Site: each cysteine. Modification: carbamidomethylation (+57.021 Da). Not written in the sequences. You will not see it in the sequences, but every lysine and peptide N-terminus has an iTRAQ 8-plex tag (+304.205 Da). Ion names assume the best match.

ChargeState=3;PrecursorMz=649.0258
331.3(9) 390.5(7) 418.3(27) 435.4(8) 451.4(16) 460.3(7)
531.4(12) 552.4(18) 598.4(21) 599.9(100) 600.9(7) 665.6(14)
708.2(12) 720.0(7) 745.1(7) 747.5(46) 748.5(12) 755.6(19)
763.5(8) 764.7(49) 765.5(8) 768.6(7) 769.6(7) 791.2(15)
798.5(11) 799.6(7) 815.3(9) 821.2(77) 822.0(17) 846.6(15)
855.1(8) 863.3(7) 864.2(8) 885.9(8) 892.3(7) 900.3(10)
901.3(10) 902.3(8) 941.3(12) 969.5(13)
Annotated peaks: 331.3 = y2+, 390.5 = a1+, 418.3 = b1+, 460.3 = y3+, 531.4 = b2+, 599.9 = y10++, 708.2 = y12++, 747.5 = b4+, 748.5 = b4+ 13C, 755.6 = y13-H2O++, 764.7 = y13++, 798.5 = y6-NH3+, 799.6 = y6-NH3+ 13C, 815.3 = y6+, 846.6 = b5+, 885.9 = b13++, 969.5 = y8-NH3+
Possible identities:
1. IITDVIGNPEEERR - confident, 99%
Modified residues: only the fixed ones
Monoisotopic mass: 1944.0583 Da
Error: -1.4 ppm
Intensity explained: 54%
Bonds covered: 8 of 13
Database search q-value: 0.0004
From protein: SWI/SNF-related matrix-associated actin-dependent regulator of chromatin subfamily D member 2 (Smarcd2, O54772)
Measured neutral mass: 1944.056 Da

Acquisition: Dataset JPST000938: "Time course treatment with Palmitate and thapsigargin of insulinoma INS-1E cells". The sample originates from Rattus rattus. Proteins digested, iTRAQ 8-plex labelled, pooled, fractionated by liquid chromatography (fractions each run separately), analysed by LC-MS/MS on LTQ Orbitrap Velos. Digested with trypsin. Spectra were acquired by CID fragmentation; the instrument was LTQ Orbitrap Velos. Expect fragment mass errors of up to 0.5 m/z.